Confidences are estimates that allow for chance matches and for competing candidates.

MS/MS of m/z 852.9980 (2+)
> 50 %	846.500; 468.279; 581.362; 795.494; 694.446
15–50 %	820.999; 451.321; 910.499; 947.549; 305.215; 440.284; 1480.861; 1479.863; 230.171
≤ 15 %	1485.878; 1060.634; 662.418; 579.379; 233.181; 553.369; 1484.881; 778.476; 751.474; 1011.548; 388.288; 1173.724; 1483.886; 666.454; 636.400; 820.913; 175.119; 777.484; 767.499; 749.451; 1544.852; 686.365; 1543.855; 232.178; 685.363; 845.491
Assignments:
| m/z | ion |
|---|---|
| 305.215 | intact tag |
| 440.284 | a1 |
| 451.321 | y1 |
| 468.279 | b1 |
| 553.369 | a2 |
| 579.379 | y2 |
| 581.362 | b2 |
| 662.418 | y3-CH4SO |
| 666.454 | a3 |
| 694.446 | b3 |
| 749.451 | y4-CH4SO |
| 767.499 | a4 |
| 777.484 | b4-H2O |
| 795.494 | b4 |
| 820.999 | precursor-CH4SO++ |
| 846.500 | y5-CH4SO |
| 910.499 | y5 |
| 947.549 | y6-CH4SO |
| 1011.548 | y6 |
| 1060.634 | y7-CH4SO |
| 1173.724 | y8-CH4SO |
Peptide call: (tmtpro)-YLLTPSM(ox)QK(tmtpro)
Estimated confidence: confident
PTMs: a TMTpro tag on the N-terminus, oxidation on M7 and a TMTpro tag on K9
Monoisotopic mass: 1703.9777 Da
Precursor mass error: +2.2 ppm
Bonds covered: 6 of 8
Source protein: Proteasome assembly chaperone 2 (PSMG2, Q969U7)
Protein's organism: Homo sapiens
Neutral mass: 1703.981 Da

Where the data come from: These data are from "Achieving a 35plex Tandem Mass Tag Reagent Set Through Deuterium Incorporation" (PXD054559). Species: Homo sapiens. The sample was digested using trypsin. For these spectra the fragmentation method was HCD.